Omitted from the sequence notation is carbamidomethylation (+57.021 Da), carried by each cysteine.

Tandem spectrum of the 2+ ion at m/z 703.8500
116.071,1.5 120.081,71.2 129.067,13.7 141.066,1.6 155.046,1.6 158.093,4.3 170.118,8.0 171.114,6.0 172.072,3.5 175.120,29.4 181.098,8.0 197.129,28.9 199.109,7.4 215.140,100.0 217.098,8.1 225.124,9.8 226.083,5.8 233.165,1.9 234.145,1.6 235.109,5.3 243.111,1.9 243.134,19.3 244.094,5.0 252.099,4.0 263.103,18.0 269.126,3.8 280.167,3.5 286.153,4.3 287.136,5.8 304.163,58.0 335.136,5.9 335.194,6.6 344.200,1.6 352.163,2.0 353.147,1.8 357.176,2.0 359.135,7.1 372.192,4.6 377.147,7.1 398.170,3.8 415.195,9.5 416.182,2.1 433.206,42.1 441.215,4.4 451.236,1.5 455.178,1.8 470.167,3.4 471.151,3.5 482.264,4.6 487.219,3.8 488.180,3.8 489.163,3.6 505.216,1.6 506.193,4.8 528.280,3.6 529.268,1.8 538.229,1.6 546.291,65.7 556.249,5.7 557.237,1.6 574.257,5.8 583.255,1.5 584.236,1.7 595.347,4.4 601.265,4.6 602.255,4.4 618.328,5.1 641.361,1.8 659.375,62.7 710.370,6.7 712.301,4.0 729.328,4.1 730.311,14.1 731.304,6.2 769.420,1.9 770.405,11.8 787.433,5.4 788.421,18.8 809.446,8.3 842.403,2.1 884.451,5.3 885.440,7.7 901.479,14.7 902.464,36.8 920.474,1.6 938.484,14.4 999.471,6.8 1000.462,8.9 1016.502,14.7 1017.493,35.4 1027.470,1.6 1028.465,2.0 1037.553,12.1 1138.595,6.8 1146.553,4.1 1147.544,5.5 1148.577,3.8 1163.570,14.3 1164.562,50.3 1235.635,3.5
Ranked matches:
* EIFDNQ[Deamidated]LLEER, low
* EIFDN[Deamidated]QLLEER, very low
* EIFDNQLLEER via the M+1 peak, very low
Neutral mass: 1405.685 Da
Ions assigned under the best match:
y1 +R: 175.120
y2 +E: 304.163
y3 +E: 433.206
y4 +L: 546.291
y5 +L: 659.375
y6 +Q[Deamidated]: 788.421
y7 +N: 902.464
y8 +D: 1017.493
y9 +F: 1164.562
b2 +EI: 243.134
y1-NH3: 158.093
y2-H2O: 286.153
y2-NH3: 287.136
y3-H2O: 415.195
y3-NH3: 416.182
y4-H2O: 528.280
y4-NH3: 529.268
y5-H2O: 641.361
y6-H2O: 770.405
y7-H2O: 884.451
y7-NH3: 885.440
y8-H2O: 999.471
y8-NH3: 1000.462
y9-H2O: 1146.553
y9-NH3: 1147.544
b2-H2O: 225.124
b3-H2O: 372.192
b4-H2O: 487.219
b5-H2O: 601.265
b5-NH3: 602.255
b6-H2O: 730.311
a2: 215.140
int. FD-CO: 235.109
int. NQ[Deamidated]: 244.094
int. FD: 263.103
int. NQ[Deamidated]L: 357.176
int. FDN: 377.147
int. FDNQ[Deamidated]: 506.193
immonium F: 120.081

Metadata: Taxon: Homo sapiens. Cleavage enzyme: trypsin. Fragmentation was carried out by HCD.